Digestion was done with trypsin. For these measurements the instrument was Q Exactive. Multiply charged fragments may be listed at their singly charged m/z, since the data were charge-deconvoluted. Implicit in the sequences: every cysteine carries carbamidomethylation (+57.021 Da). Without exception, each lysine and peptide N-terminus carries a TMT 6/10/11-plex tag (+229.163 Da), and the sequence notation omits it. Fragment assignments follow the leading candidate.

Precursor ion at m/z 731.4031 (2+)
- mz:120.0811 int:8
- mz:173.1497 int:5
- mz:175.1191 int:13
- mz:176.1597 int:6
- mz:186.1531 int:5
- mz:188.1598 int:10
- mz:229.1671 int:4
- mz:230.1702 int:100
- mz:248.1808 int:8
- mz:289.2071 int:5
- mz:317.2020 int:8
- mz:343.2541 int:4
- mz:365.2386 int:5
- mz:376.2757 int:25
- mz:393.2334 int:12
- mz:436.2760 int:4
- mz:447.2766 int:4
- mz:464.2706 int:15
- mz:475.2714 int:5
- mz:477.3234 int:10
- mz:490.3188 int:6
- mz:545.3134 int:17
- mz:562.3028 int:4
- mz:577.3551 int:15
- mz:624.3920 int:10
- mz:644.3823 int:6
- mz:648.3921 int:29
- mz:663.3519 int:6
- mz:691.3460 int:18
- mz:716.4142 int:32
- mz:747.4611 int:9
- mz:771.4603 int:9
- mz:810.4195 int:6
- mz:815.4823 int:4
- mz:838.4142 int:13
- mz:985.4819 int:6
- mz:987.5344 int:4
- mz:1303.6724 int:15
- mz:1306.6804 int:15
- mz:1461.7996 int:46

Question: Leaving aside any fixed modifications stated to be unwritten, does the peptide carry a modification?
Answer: No modification to report.

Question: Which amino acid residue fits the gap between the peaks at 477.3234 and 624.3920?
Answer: Taking the difference yields 147.0686, in agreement with phenylalanine (F), residue mass 147.0684.

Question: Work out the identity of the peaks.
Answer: 376.2757 is y1, 477.3234 is y2, 624.3920 is y3, 771.4603 is y4, 987.5344 is y6, 317.2020 is b1, 475.2714 is b3, 562.3028 is b4, 691.3460 is b5, 838.4142 is b6, 985.4819 is b7, 289.2071 is a1, 447.2766 is a3, 663.3519 is a5, 810.4195 is a6, 1461.7996 is parent, 120.0811 is immonium F, 230.1702 is tag ion

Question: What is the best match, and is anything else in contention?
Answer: SGTSEFFTK
Chance of being right: 0.99